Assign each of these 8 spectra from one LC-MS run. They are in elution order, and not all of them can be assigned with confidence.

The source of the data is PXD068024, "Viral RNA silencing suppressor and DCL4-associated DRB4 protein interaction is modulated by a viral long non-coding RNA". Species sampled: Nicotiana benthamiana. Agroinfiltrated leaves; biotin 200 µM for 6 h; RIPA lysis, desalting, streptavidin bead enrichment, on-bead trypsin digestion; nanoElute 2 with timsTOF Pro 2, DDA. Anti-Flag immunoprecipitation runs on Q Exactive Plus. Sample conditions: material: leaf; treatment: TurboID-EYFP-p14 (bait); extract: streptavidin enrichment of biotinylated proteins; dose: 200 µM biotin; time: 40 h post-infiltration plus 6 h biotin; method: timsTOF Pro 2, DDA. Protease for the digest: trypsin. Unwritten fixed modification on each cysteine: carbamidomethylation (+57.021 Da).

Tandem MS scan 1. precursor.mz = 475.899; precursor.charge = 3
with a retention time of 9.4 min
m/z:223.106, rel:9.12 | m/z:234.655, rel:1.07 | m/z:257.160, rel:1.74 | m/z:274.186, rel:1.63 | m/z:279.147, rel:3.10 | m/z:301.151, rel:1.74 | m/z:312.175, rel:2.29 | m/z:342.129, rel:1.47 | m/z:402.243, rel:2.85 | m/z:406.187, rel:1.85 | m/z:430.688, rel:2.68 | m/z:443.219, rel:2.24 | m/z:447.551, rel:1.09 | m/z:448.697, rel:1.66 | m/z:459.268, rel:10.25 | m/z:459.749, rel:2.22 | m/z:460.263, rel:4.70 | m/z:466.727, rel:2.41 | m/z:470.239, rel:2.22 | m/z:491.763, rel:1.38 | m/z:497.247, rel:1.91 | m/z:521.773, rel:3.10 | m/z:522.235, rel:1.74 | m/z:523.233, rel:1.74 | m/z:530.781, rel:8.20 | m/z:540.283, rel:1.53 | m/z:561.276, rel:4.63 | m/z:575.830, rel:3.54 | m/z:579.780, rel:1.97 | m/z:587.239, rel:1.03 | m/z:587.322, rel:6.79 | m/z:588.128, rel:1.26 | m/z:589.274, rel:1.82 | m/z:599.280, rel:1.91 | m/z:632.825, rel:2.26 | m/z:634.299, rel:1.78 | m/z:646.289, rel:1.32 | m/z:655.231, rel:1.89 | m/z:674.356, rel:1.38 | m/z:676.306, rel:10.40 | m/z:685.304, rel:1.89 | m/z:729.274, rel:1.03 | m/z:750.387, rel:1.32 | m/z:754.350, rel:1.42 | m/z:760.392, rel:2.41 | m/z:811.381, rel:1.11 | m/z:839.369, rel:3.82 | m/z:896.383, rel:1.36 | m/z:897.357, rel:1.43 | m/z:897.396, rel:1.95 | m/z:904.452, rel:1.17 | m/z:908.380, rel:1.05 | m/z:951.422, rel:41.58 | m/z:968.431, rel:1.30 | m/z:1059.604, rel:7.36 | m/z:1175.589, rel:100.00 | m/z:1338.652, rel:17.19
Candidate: unassigned

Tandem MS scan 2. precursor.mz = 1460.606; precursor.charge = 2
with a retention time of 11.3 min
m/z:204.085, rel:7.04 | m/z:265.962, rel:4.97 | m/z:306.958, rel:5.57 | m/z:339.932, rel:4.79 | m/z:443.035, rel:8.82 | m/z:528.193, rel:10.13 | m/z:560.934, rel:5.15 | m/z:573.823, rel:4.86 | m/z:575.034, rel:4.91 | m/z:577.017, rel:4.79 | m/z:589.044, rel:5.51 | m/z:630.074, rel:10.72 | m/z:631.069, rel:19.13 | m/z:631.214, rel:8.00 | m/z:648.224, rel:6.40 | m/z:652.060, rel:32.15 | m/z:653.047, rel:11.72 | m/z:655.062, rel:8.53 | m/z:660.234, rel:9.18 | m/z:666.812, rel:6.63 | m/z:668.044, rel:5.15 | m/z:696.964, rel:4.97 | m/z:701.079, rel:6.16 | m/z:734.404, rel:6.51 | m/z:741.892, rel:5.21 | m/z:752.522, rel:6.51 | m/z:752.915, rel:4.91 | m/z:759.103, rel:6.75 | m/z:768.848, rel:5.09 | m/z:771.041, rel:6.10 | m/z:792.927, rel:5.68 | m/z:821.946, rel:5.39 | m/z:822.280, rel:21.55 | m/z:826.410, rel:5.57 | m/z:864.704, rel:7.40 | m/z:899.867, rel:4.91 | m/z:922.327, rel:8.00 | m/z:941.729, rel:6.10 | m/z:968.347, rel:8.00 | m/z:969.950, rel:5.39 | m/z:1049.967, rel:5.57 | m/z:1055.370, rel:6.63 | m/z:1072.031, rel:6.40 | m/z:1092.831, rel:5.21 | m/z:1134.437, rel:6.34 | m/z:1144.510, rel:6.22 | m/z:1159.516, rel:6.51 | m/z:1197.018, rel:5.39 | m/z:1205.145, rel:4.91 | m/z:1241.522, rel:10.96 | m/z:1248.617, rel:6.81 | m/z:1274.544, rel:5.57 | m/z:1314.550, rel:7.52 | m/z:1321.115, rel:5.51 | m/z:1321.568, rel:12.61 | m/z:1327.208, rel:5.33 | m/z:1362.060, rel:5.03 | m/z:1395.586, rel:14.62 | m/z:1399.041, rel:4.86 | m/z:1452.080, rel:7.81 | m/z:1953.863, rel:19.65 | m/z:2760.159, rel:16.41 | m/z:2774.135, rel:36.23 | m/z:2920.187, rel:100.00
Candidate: no confident match

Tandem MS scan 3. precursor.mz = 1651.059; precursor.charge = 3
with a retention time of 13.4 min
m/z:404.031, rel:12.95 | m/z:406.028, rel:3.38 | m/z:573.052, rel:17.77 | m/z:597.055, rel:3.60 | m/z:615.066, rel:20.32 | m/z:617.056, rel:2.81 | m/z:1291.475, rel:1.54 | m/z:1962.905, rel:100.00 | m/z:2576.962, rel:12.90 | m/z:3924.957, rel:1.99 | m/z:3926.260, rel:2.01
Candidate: no peptide assigned

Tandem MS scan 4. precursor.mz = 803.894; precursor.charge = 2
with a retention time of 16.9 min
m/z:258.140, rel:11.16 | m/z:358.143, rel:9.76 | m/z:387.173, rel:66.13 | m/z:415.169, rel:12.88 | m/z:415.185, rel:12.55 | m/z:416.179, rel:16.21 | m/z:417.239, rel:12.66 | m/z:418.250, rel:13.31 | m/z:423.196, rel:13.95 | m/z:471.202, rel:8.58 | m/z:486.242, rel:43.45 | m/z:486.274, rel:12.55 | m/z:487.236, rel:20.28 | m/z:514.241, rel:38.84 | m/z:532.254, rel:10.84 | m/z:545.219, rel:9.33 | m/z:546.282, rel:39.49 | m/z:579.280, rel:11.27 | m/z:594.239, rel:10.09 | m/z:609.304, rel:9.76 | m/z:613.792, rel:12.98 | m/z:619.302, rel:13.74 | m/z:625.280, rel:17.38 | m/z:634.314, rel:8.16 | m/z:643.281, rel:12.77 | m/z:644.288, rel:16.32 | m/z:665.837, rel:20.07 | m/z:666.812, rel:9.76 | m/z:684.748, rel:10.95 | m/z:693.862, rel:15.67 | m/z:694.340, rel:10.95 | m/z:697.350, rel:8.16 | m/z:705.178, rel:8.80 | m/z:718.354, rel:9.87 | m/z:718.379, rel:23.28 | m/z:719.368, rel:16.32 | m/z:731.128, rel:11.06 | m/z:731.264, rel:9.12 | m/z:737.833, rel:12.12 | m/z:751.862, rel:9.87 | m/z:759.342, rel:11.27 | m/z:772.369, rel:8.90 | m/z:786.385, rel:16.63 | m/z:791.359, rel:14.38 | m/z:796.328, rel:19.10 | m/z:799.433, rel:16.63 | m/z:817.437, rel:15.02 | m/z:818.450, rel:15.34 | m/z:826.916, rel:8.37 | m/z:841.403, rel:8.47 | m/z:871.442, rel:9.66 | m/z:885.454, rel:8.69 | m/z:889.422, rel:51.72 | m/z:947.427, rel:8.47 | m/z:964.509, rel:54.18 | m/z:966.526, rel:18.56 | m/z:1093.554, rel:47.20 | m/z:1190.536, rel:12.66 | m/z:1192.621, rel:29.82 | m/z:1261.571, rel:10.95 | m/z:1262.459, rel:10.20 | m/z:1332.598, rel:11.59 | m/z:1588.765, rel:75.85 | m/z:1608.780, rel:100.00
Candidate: unassigned

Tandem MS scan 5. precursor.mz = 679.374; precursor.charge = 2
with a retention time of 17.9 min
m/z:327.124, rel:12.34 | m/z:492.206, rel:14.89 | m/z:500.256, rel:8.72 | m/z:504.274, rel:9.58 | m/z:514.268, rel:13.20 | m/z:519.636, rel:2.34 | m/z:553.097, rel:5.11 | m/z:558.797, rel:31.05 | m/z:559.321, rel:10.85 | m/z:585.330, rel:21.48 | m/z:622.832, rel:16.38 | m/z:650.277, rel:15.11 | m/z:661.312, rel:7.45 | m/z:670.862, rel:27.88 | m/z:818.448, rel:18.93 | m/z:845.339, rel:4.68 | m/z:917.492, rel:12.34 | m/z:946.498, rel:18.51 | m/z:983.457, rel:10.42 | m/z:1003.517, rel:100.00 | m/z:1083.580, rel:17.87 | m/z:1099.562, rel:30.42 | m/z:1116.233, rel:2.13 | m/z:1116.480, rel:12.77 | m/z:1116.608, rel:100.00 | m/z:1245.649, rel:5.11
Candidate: not identified

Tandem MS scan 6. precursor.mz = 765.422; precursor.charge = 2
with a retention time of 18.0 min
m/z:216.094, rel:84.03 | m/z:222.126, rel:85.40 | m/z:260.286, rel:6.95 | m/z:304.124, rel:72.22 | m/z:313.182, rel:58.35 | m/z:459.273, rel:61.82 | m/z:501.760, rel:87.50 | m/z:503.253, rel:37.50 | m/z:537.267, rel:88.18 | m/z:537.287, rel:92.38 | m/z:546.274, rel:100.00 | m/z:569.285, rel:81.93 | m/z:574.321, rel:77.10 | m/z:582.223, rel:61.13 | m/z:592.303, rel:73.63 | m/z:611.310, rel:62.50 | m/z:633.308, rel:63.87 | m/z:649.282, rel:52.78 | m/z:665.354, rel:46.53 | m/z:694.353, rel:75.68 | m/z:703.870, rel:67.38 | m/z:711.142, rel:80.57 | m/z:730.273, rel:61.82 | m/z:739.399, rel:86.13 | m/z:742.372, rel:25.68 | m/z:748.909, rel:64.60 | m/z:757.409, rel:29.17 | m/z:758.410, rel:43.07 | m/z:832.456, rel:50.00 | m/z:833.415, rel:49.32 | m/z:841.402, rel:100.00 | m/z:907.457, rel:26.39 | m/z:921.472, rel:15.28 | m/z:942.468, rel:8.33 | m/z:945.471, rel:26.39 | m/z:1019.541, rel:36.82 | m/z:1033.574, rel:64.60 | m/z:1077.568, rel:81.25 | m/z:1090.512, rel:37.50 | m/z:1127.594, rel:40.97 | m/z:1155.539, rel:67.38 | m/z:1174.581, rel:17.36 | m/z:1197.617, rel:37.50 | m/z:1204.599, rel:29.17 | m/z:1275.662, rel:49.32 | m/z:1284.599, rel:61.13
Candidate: unknown

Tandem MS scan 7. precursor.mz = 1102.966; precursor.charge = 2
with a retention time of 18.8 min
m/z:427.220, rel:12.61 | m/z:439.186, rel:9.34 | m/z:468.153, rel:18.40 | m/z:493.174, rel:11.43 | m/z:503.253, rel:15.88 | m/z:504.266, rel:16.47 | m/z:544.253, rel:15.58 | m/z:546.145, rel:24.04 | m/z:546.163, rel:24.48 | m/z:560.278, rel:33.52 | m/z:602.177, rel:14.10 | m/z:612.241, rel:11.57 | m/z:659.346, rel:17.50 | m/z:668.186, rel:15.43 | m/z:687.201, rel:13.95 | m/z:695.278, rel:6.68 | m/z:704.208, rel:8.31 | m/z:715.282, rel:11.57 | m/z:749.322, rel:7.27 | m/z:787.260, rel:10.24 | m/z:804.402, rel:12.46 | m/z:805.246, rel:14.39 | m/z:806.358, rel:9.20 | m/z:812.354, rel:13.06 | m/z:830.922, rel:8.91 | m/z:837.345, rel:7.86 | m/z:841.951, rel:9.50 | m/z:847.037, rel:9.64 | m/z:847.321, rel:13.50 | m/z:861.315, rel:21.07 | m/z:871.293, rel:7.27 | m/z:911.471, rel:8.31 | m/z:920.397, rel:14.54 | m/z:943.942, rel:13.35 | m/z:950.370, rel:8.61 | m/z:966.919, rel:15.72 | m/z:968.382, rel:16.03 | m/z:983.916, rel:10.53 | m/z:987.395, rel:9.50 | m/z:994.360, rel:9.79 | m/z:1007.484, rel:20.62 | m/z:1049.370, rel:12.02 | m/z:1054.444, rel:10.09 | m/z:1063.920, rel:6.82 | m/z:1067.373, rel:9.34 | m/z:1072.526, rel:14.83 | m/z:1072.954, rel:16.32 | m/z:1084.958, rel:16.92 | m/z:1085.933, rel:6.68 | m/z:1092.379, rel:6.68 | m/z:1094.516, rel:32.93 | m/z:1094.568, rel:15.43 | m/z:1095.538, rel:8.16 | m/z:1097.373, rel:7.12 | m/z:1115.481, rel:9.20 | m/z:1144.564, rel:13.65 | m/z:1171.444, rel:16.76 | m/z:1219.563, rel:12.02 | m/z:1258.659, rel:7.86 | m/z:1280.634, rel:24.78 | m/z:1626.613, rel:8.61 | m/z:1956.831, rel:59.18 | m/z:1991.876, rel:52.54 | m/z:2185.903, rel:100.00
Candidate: no peptide assigned

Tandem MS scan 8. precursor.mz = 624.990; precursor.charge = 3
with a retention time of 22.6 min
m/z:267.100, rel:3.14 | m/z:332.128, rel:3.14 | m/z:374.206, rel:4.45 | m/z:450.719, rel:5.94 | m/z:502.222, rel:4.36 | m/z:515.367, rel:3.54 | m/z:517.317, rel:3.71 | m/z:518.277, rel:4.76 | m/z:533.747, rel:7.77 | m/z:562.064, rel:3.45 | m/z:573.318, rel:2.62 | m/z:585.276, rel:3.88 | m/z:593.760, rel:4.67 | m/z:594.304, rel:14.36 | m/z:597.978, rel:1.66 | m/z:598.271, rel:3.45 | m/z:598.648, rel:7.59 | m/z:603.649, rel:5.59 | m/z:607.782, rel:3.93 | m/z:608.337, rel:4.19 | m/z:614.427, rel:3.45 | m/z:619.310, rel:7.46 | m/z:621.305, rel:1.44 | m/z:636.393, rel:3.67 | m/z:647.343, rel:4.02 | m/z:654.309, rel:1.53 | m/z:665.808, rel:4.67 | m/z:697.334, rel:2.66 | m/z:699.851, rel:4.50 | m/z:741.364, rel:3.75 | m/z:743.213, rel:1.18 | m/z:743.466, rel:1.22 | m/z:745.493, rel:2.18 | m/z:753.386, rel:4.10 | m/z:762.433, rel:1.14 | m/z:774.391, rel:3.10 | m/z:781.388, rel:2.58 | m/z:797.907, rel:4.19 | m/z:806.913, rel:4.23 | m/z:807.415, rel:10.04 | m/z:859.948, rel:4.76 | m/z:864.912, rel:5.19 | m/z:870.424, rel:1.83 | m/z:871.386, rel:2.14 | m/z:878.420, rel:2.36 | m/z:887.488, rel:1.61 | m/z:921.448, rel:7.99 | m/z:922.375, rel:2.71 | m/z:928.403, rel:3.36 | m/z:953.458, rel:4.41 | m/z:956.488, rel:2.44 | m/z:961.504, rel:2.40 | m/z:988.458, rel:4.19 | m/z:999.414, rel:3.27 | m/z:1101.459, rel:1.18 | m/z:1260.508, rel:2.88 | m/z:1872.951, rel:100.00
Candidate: M(ox)ILTHEEMEEVVLKR
Confidence: strong
Other contenders: none
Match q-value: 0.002
Order taken from the database: M1-I2, H5-E6, E7-E9, V12-R15
Peaks accounted for:
m/z:267.100, rel:3.14, ion:? | m/z:332.128, rel:3.14, ion:? | m/z:374.206, rel:4.45, ion:b3 | m/z:450.719, rel:5.94, ion:? | m/z:502.222, rel:4.36, ion:? | m/z:515.367, rel:3.54, ion:y4 | m/z:517.317, rel:3.71, ion:? | m/z:518.277, rel:4.76, ion:? | m/z:533.747, rel:7.77, ion:? | m/z:562.064, rel:3.45, ion:? | m/z:573.318, rel:2.62, ion:? | m/z:585.276, rel:3.88, ion:? | m/z:593.760, rel:4.67, ion:? | m/z:594.304, rel:14.36, ion:b5-H2O | m/z:597.978, rel:1.66, ion:? | m/z:598.271, rel:3.45, ion:? | m/z:598.648, rel:7.59, ion:? | m/z:603.649, rel:5.59, ion:precursor-CH4SO 3+ | m/z:607.782, rel:3.93, ion:? | m/z:608.337, rel:4.19, ion:? | m/z:614.427, rel:3.45, ion:y5 | m/z:619.310, rel:7.46, ion:precursor-NH3 3+ | m/z:621.305, rel:1.44, ion:? | m/z:636.393, rel:3.67, ion:? | m/z:647.343, rel:4.02, ion:? | m/z:654.309, rel:1.53, ion:? | m/z:665.808, rel:4.67, ion:? | m/z:697.334, rel:2.66, ion:? | m/z:699.851, rel:4.50, ion:y11 2+ | m/z:741.364, rel:3.75, ion:b6 | m/z:743.213, rel:1.18, ion:? | m/z:743.466, rel:1.22, ion:y6 | m/z:745.493, rel:2.18, ion:? | m/z:753.386, rel:4.10, ion:? | m/z:762.433, rel:1.14, ion:? | m/z:774.391, rel:3.10, ion:? | m/z:781.388, rel:2.58, ion:? | m/z:797.907, rel:4.19, ion:y13-H2O 2+ | m/z:806.913, rel:4.23, ion:y13 2+ | m/z:807.415, rel:10.04, ion:? | m/z:859.948, rel:4.76, ion:? | m/z:864.912, rel:5.19, ion:? | m/z:870.424, rel:1.83, ion:? | m/z:871.386, rel:2.14, ion:? | m/z:878.420, rel:2.36, ion:? | m/z:887.488, rel:1.61, ion:? | m/z:921.448, rel:7.99, ion:? | m/z:922.375, rel:2.71, ion:? | m/z:928.403, rel:3.36, ion:? | m/z:953.458, rel:4.41, ion:? | m/z:956.488, rel:2.44, ion:? | m/z:961.504, rel:2.40, ion:? | m/z:988.458, rel:4.19, ion:? | m/z:999.414, rel:3.27, ion:? | m/z:1101.459, rel:1.18, ion:? | m/z:1260.508, rel:2.88, ion:? | m/z:1872.951, rel:100.00, ion:?